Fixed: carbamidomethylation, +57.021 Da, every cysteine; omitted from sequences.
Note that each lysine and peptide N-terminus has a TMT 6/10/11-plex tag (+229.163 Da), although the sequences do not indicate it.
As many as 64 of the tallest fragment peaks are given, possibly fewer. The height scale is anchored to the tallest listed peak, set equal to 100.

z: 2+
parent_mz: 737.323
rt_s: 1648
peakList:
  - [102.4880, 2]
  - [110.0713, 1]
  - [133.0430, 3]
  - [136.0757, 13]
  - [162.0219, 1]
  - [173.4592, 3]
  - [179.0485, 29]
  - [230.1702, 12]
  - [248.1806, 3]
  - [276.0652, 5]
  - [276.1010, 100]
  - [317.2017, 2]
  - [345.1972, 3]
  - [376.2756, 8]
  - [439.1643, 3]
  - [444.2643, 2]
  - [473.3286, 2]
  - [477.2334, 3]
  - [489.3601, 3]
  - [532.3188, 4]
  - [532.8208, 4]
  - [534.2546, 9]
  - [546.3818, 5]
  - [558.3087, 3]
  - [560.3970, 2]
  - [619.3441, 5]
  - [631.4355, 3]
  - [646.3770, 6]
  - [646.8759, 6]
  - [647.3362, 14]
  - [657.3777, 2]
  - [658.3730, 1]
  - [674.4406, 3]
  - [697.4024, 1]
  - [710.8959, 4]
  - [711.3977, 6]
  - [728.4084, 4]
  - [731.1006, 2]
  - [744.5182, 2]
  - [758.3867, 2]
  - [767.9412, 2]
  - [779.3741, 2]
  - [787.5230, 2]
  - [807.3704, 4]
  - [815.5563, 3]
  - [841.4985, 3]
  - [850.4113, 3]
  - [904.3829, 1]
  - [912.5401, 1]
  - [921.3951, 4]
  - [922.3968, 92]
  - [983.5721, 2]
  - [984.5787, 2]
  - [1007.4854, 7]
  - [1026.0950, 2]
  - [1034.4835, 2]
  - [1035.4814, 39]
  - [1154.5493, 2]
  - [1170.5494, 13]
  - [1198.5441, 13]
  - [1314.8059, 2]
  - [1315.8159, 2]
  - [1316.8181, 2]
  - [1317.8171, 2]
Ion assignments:
179.0485	y(1)
276.1010	y(2)
439.1643	y(3)
317.2017	b(1)
477.2334	b(2)
534.2546	b(3)
647.3362	b(4)
807.3704	b(5)
922.3968	b(6)
1035.4814	b(7)
1198.5441	b(8)
904.3829	b(6)-H2O
619.3441	a(4)
779.3741	a(5)
1007.4854	a(7)
1170.5494	a(8)
276.0652	int. CD
133.0430	immonium C(cam)
136.0757	immonium Y
230.1702	cleaved tag
Best hit: SCGLCDLYPC
Certainty: 99%
PTMs: only the fixed ones
Elemental formula: C58[13C]4H97N14[15N]O20S3
Calculated mass: 1472.6301 Da
Intensity explained: 75%
Bonds covered: 9 of 9
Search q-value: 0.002
Protein's organism: Homo sapiens
Observed mass: 1472.631 Da
Termini: one end was not made by the enzyme
Residues the ladder does not order: none

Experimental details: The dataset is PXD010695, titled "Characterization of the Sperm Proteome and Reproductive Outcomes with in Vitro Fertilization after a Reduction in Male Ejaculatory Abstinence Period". Species: Homo sapiens. The sample: material: sperm from semen; clinical group: normal. Protease used: trypsin. Run on Orbitrap Fusion, fragmented with HCD.